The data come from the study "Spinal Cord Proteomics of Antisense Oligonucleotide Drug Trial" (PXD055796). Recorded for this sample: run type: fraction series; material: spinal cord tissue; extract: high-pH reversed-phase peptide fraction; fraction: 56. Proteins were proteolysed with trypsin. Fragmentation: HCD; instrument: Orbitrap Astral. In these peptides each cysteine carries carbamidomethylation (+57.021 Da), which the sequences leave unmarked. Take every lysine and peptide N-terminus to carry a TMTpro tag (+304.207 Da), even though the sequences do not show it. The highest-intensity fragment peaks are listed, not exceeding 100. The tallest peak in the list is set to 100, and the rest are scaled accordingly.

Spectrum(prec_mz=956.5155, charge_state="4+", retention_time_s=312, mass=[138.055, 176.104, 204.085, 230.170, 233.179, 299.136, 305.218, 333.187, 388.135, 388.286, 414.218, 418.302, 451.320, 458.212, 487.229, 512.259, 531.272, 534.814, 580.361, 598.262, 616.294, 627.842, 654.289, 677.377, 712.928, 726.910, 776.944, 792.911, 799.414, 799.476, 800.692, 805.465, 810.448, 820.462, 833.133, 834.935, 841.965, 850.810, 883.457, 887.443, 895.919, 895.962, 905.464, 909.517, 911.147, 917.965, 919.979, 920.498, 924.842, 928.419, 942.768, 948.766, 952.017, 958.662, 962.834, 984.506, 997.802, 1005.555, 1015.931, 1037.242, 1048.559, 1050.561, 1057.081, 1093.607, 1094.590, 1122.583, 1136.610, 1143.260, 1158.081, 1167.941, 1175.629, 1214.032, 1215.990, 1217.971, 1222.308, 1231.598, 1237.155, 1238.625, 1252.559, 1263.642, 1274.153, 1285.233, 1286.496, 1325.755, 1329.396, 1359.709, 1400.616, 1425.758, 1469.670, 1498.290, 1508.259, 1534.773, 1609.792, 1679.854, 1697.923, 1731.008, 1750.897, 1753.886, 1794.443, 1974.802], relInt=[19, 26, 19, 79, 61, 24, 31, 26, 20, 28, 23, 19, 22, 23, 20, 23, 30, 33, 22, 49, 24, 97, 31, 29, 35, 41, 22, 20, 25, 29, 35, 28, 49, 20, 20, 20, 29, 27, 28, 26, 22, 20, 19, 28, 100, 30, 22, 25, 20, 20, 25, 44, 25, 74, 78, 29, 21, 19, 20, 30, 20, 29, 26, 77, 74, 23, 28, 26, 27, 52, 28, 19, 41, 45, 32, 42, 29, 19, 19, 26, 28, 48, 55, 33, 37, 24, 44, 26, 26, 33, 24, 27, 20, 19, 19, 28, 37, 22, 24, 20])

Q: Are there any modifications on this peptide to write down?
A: No, there is none to report.

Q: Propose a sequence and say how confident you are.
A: SKEDGEVVQEEEVCAKPSVTEEK, probability 99%

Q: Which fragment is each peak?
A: y1 at 451.32, b4 2+ at 534.81, y2 at 580.36, b6 2+ at 627.84, b7 2+ at 677.38, b8 2+ at 726.91, y4 at 810.45, y5 at 909.52, b11 2+ at 919.98, parent-H2O 4+ at 952.02, b12 2+ at 984.51, y13-H2O 2+ at 1048.56, y7 at 1093.61, b19-H2O 2+ at 1498.29

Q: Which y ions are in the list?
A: y1, y2, y4, y5 and y7.

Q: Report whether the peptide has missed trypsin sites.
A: After K2; 1 in total.